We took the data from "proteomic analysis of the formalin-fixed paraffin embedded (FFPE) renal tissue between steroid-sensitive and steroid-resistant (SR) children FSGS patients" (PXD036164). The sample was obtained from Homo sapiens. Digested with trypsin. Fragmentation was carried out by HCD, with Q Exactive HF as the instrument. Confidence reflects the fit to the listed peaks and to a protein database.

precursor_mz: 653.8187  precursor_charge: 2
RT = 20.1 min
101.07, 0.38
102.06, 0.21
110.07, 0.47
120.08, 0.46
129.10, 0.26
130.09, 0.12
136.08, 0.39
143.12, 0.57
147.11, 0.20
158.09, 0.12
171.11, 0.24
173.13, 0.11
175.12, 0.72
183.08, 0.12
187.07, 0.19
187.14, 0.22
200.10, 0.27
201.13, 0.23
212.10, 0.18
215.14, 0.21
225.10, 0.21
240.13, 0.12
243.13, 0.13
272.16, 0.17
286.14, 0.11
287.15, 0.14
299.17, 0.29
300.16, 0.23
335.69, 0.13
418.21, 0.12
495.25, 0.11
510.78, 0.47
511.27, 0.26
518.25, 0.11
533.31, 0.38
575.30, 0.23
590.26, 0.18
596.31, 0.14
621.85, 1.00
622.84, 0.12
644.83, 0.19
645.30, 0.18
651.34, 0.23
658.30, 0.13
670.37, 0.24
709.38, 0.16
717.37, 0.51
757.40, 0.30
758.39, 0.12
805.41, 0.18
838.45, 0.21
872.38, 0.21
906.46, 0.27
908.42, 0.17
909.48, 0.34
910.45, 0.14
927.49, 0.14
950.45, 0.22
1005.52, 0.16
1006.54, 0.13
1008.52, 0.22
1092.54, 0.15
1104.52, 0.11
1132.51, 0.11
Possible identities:
- [Formyl]-EEFRPNAPYR, 0.70
- anything else, 0.30
Precursor neutral mass: 1305.623 Da
Ions assigned: imm(E) at 102.06 | imm(F) at 120.08 | imm(Y) at 136.08 | y1-NH3 at 158.09 | y1 at 175.12 | y3-NH3 at 418.21 | y8^2 at 510.78 | y9^2 at 575.30 | b4 at 590.26 | parent-NH3^2 at 645.30 | y6 at 717.37 | b7 at 872.38 | a9 at 1104.52 | b9 at 1132.51